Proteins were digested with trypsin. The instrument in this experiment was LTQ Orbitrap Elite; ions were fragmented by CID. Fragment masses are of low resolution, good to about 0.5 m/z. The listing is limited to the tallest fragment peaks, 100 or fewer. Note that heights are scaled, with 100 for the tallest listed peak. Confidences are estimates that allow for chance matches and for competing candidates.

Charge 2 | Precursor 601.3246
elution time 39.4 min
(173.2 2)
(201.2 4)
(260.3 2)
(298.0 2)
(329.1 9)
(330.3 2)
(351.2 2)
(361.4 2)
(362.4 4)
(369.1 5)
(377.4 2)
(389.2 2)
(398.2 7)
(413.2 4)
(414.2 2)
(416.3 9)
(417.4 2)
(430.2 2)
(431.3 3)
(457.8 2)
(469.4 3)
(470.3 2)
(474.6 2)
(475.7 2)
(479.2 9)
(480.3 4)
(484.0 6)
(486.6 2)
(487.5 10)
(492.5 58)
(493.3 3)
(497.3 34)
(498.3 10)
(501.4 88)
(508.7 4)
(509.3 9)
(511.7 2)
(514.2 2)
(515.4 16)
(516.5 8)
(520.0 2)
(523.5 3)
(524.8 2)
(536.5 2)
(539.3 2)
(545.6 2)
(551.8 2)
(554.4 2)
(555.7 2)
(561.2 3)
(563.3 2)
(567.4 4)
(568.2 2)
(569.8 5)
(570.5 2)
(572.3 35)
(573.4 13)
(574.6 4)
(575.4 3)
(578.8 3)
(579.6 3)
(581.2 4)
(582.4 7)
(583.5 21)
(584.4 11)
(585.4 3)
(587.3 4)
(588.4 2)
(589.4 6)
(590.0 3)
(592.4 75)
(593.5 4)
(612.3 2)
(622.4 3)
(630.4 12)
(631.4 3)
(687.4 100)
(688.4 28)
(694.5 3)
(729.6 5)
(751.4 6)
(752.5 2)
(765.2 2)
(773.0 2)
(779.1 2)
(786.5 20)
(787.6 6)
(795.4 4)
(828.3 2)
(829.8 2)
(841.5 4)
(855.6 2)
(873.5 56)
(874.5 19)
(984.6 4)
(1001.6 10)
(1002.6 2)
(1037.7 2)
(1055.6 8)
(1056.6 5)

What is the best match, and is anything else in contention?
SLQSVDPNTLK (confidence 99%)

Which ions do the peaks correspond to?
y(2)+ (260.3); y(3)+ (361.4); y(5)+ (572.3); y(6)+ (687.4); y(7)+ (786.5); y(8)+ (873.5); y(9)+ (1001.6); y(9)++ (501.4); b(2)+ (201.2); b(3)+ (329.1); b(4)+ (416.3); b(5)+ (515.4); b(6)+ (630.4); b(8)+ (841.5); b(10)+ (1055.6); y(9)-NH3+ (984.6); y(9)-H2O++ (492.5); b(4)-H2O+ (398.2); b(5)-H2O+ (497.3); b(6)-H2O+ (612.3); b(10)-H2O+ (1037.7); a(2)+ (173.2); parent-H2O++ (592.4); b(4)+ 13C (417.4); y(5)+ 13C (573.4); b(6)+ 13C (631.4); y(6)+ 13C (688.4); y(7)+ 13C (787.6); y(8)+ 13C (874.5); y(9)+ 13C (1002.6); b(10)+ 13C (1056.6)

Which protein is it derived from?
Membrane protein (yhhT_3, A0AAX3H1T9), residues 123 to 133.

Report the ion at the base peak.
You are looking at y(6)+ at m/z 687.4, which corresponds to the last 6 residues (DPNTLK), charge 1+.

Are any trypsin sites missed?
No, none.

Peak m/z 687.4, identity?
m/z 687.4 is labelled y(6)+, which refers to the last 6 residues (DPNTLK), charge 1+.